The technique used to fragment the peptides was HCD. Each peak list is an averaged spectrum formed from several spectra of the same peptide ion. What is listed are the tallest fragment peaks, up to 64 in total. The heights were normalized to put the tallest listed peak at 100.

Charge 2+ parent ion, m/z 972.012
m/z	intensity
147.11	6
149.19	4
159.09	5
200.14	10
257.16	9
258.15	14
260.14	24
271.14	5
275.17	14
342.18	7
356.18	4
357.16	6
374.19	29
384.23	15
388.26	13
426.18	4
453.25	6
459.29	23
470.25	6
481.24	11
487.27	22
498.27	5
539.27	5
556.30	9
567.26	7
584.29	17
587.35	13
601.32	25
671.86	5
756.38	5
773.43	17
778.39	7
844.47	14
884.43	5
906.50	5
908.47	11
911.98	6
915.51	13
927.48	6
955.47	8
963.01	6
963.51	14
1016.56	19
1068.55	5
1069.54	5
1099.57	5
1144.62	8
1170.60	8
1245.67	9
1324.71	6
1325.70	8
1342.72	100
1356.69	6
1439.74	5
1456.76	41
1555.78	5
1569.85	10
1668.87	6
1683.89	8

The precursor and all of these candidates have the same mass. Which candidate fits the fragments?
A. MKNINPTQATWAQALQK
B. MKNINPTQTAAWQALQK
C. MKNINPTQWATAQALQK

B - MKNINPTQTAAWQALQK.

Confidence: confident, 99%
Marked peaks: 1342.72 is y12+, 1456.76 is y13+, 374.19 is b3+, 601.32 is b5+, 260.14 is b2+, 487.27 is b4+, 1016.56 is y9+, 773.43 is y6+, 584.29 is b5-NH3+, 963.51 is prec-NH3++, 275.17 is y2+, 258.15 is y2-NH3+, 844.47 is y7+, 587.35 is y5+, 388.26 is y3+, 915.51 is y8+, 1569.85 is y14+, 257.16 is y2-H2O+, 1245.67 is y11+, 1170.60 is b11+, 1325.70 is y12-NH3+, 1683.89 is y15+, 1144.62 is y10+, 342.18 is int NIN, 778.39 is b14++, 1668.87 is b15+, 470.25 is b4-NH3+, 927.48 is b8+, 963.01 is prec-H2O++, 147.11 is y1+, 1356.69 is b12+, 357.16 is b3-NH3+, 1324.71 is y12-H2O+, 1439.74 is y13-NH3+, 906.50 is y16++, 159.09 is immonium W, 1555.78 is b14+, 1099.57 is b10+, 671.86 is y12++, 356.18 is b3-H2O+